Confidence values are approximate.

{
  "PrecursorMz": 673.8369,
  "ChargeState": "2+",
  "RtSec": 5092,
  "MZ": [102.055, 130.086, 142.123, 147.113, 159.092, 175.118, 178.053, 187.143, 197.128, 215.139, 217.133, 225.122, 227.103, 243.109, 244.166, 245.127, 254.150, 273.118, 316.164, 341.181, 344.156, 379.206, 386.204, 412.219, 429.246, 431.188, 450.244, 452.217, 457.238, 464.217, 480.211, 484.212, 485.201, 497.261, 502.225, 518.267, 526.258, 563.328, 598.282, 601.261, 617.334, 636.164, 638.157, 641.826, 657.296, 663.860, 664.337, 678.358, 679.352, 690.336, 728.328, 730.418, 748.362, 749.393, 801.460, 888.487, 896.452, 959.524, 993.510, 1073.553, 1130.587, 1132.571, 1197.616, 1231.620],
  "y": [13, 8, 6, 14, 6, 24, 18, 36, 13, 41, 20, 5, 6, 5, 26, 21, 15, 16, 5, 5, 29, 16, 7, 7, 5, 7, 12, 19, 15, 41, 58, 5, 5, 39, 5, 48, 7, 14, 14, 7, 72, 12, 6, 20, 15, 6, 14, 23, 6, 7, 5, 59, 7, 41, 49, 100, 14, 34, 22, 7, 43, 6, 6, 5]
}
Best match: (pyro)-QLEPFADLAGFR - 90%
PTMs: cyclisation to pyroglutamate on the N-terminus | Calculated mass: 1345.6667 Da | Precursor mass error: -5.5 ppm | Cleavages seen: 9 of 11 | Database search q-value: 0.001 | From protein: Glycogen phosphorylase (glgP, P73511)
Peak identities:
- 102.055: imm E
- 175.118: y1
- 197.128: a2
- 225.122: b2
- 379.206: y3
- 450.244: y4
- 497.261: y9^2
- 563.328: y5
- 598.282: b5
- 678.358: y6
- 749.393: y7
- 896.452: y8
- 993.510: y9
Likely co-fragmented peptide: ITGNASAIVSNAAR/2 at m/z 672.86, with b2 215.139, b4 386.204, b5 457.238, y5 518.267, y6 617.334, y7 730.418, y8 801.460, y9 888.487, y10 959.524, y12 1130.587

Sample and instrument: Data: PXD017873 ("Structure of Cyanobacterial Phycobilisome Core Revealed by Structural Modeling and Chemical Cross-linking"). The biological source of the sample is Synechocystis sp. PCC 6803 substr. GT-S. Recorded for this sample: treatment: BS3 chemical cross-linking. The digestion used trypsin. Note that the instrument was Q Exactive HF.